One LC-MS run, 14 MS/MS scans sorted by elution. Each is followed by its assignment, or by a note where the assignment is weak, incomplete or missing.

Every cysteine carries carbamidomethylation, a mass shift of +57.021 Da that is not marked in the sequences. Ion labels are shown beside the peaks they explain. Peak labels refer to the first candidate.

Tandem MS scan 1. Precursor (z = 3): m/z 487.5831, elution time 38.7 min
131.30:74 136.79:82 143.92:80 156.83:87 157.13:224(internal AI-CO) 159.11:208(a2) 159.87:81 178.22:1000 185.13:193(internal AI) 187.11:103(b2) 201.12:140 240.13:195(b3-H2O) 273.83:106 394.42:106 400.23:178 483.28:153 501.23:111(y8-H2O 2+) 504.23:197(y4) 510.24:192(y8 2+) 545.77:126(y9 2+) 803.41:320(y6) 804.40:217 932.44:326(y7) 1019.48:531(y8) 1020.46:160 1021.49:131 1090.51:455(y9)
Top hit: VSAIASEGK(gg)AEER
Posterior probability: 0.99
Chemical formula: C59H101N19O24 | Theoretical neutral mass: 1459.7267 Da | Precursor error: +0.5 ppm | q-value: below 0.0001 | Protein's organism: Homo sapiens

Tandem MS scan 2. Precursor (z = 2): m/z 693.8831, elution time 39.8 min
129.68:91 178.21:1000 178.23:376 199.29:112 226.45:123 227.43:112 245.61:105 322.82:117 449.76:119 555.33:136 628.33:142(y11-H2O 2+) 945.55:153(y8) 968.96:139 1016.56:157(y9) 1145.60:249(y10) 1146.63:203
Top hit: IQEAGTEVVK(gg)AK
Posterior probability: 0.75
Other candidates: IQEAGTEVVKAK(gg) (confidence 0.10)
Protein's organism: Homo sapiens

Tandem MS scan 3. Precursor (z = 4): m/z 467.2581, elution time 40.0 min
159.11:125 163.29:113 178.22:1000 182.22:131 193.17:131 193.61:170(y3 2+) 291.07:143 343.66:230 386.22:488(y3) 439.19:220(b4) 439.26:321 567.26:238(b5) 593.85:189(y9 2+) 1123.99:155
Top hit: DHSVQLPK(gg)PVHKPNR
Posterior probability: 0.70
Other candidates: DHSVQLPKPVHK(gg)PNR (confidence 0.20)
Protein's organism: Homo sapiens

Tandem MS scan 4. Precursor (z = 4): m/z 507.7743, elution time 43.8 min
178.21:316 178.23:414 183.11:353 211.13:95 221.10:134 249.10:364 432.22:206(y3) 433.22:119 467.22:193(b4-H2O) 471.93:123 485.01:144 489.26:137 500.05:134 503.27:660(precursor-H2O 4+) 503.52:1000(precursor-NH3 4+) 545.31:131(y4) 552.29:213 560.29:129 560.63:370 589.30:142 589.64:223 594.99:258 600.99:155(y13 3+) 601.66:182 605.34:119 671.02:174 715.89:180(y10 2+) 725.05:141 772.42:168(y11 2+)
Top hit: QVEQLEKEKK(gg)ELQER
Posterior probability: 0.35
Other candidates: QVEQLEK(gg)EKKELQER (confidence 0.30); QVEQLEKEK(gg)KELQER (confidence 0.20)
Protein's organism: Homo sapiens

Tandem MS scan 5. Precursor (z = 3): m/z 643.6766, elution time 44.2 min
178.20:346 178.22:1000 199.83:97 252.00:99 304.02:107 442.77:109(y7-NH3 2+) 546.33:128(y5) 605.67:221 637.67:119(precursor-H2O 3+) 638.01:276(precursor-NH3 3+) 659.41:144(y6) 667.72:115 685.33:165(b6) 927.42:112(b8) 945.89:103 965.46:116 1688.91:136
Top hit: ERDAVNQNTK(gg)LLQSAK
Posterior probability: 0.90
Chemical formula: C79H137N27O29 | Theoretical neutral mass: 1928.0076 Da | Precursor error: +0.2 ppm | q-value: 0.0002 | Protein's organism: Homo sapiens

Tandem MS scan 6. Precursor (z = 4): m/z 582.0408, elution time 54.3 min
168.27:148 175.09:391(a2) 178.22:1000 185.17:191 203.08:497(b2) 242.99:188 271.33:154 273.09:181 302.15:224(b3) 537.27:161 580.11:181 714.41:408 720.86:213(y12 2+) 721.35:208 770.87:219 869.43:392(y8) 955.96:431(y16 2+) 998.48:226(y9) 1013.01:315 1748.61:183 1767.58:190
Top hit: MAVLNEQVK(gg)EAEGSSAEYKK
Posterior probability: 0.90
Chemical formula: C98H161N27O36S | Theoretical neutral mass: 2324.1318 Da | Precursor error: +1.0 ppm | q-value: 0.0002 | Protein's organism: Homo sapiens

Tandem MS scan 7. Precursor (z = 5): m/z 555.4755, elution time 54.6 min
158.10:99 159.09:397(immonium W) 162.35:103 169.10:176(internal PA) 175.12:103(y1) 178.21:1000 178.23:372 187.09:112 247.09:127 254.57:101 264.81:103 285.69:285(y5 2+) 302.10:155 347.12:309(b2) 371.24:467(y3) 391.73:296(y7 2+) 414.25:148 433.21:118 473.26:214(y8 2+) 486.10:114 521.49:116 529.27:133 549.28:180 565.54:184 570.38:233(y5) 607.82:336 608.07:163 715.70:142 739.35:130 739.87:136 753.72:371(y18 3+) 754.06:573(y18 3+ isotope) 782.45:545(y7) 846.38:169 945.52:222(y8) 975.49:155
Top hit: WCPAPDCHHVVK(gg)VQYPDAKPVR
Posterior probability: 0.90
Chemical formula: C123H185N37O33S2 | Theoretical neutral mass: 2772.3377 Da | Precursor error: +1.2 ppm | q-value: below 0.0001 | Protein's organism: Homo sapiens

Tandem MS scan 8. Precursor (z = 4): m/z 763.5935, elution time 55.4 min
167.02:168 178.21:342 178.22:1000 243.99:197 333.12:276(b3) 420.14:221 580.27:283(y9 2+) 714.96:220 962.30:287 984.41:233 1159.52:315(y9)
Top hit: M(ox)GQAGSTISNSHAQPFDFPDDNQNSK(gg)K
Posterior probability: 0.55

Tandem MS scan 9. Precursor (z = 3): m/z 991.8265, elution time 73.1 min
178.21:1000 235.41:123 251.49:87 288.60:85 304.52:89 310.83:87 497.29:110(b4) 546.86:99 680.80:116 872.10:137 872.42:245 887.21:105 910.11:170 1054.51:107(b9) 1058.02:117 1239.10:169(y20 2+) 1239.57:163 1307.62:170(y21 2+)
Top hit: FVIHCNSPVWGADK(gg)CEELLEKTVK
Posterior probability: 0.30
Other candidates: FVIHCNSPVWGADKCEELLEK(gg)TVK (confidence 0.30)

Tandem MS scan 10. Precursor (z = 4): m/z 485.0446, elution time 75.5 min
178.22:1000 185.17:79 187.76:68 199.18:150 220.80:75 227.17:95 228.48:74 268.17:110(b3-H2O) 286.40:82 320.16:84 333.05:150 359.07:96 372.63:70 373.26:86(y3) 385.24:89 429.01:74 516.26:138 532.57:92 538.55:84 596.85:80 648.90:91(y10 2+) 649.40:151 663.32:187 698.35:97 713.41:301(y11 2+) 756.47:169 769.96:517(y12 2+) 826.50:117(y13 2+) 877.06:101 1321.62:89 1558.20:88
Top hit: ATLLLESRPDLLK(gg)VVR
Posterior probability: 0.90
Chemical formula: C86H153N25O25 | Theoretical neutral mass: 1936.1469 Da | Precursor error: +1.2 ppm | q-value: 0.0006 | Protein's organism: Homo sapiens

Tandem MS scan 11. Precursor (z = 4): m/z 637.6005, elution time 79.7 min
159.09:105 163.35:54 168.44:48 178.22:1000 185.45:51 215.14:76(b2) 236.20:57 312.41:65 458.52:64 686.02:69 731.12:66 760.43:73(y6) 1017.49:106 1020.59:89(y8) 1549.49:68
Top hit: LTELTK(gg)SINDNIAIFTEVQKR
Posterior probability: 0.60

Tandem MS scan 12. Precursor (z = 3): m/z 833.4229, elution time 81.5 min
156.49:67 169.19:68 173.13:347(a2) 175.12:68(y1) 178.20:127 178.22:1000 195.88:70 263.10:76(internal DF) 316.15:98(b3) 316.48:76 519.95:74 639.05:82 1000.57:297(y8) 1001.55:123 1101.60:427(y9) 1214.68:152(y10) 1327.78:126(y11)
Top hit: TVDFTQDSNYLLTGGQDK(gg)LLR
Posterior probability: 0.90
Chemical formula: C108H172N30O38 | Theoretical neutral mass: 2497.2449 Da | Precursor error: +0.8 ppm | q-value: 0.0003 | Protein's organism: Homo sapiens

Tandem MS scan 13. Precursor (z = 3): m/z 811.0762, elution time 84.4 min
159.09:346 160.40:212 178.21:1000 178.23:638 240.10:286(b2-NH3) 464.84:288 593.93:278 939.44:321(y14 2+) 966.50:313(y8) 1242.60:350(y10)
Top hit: QQLALYTEK(gg)FEEFQNTLSK
Posterior probability: 0.60

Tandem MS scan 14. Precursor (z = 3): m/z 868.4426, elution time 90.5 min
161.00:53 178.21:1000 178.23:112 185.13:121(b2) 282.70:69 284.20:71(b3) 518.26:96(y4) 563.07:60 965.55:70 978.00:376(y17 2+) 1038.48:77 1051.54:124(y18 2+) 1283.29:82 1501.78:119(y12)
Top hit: IAVMSFPAEGVESALK(gg)NNIEDVR
Posterior probability: 0.90
Chemical formula: C112H183N31O38S | Theoretical neutral mass: 2602.3061 Da | Precursor error: -0.1 ppm | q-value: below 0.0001 | Protein's organism: Homo sapiens

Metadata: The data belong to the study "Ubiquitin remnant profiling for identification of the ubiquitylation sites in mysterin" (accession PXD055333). This sample is of Homo sapiens origin. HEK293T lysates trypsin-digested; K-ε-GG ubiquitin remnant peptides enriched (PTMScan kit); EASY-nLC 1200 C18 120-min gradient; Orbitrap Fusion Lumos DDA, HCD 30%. Conditions of this sample: strain: HEK293T; material: cells; extract: K-ε-GG ubiquitin remnant peptide enrichment. Digestion: trypsin. Mass spectrometer Orbitrap Fusion Lumos, fragmentation HCD.